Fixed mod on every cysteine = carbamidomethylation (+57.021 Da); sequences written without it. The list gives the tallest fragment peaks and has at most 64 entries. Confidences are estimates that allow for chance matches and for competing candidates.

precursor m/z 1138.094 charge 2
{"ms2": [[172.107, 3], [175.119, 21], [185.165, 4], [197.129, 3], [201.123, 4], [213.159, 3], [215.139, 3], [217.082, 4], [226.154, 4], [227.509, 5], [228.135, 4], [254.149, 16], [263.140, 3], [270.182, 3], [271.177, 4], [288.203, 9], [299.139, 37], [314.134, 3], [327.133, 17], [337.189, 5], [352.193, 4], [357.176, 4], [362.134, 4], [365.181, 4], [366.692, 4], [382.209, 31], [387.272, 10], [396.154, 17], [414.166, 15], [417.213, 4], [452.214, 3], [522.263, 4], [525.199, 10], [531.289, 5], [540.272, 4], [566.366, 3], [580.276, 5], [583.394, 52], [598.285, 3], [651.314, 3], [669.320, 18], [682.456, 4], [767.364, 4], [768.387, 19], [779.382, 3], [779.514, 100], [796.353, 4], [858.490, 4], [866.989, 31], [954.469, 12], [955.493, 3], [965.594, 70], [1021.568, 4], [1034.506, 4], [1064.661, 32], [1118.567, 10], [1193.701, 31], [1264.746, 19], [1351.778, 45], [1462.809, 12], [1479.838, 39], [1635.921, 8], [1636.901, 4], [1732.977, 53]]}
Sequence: YYSEPGVQSAEVWPVPVVLR
ID confidence: high, 99%
Calculated mass: 2274.1685 Da; Bonds covered: 16 of 19; Taxon: Myxococcus xanthus; Measured neutral mass: 2274.173 Da
Annotation: 175.12 y1; 288.20 y2; 387.27 y3; 583.39 y5; 682.46 y6; 779.51 y7; 965.59 y8; 1064.66 y9; 1193.70 y10; 1264.75 y11; 1351.78 y12; 1479.84 y13; 1635.92 y15; 1732.98 y16; 866.99 y16++; 327.13 b2; 414.17 b3; 796.35 b7; 271.18 y2-NH3; 566.37 y5-NH3; 1462.81 y13-NH3; 396.15 b3-H2O; 525.20 b4-H2O; 299.14 a2; 185.17 internal VL-CO; 197.13 internal PV; 213.16 internal VL; 217.08 internal SE; 228.14 internal VQ; 254.15 internal PGV; 314.13 internal SEP; 382.21 internal PGVQ

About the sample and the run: The sample is from Myxococcus xanthus DK 1622. Sample details: strain: DK1622 derivative. Proteins were subjected to digestion with trypsin. Tandem mass spectra were obtained on Q Exactive.